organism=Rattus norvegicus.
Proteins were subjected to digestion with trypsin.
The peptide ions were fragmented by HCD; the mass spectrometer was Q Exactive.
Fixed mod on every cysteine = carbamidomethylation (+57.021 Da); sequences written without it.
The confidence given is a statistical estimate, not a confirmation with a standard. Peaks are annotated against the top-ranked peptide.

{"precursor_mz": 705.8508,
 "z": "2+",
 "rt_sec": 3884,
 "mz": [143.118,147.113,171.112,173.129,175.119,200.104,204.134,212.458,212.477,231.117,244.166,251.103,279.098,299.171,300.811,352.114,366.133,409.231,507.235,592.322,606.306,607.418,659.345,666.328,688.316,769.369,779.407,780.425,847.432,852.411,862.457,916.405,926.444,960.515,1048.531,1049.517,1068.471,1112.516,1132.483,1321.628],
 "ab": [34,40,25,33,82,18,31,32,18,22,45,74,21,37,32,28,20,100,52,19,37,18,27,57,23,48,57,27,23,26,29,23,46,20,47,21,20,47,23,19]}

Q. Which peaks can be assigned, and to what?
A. 175.119 is y1, 409.231 is y3, 666.328 is y5, 779.407 is y6, 926.444 is y7, 1112.516 is y8, 171.112 is b2, 299.171 is b3, 1048.531 is y8-CH4SO, 143.118 is a2

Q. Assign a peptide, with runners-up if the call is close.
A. VAQWM(ox)IQEPHR (near certain, 99%)